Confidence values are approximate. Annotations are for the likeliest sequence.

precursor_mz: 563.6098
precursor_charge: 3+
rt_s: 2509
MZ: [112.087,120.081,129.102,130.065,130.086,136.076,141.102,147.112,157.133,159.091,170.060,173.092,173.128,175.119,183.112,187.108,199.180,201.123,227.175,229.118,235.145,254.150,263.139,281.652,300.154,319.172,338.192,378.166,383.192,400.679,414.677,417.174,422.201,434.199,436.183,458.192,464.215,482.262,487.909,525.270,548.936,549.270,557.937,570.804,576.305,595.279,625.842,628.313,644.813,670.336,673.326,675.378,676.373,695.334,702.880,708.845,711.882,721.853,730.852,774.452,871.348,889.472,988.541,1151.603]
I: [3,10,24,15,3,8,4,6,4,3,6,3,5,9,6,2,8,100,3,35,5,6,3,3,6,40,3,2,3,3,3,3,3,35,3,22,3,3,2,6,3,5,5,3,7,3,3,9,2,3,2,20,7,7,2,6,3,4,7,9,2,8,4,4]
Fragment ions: none
Top hit: unassigned
Precursor neutral mass: 1687.808 Da

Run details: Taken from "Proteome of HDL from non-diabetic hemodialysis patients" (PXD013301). Species: Homo sapiens. Sample details: material: HDL from plasma; clinical group: healthy control (potential kidney donor). Digested with trypsin. Note that the instrument was Q Exactive.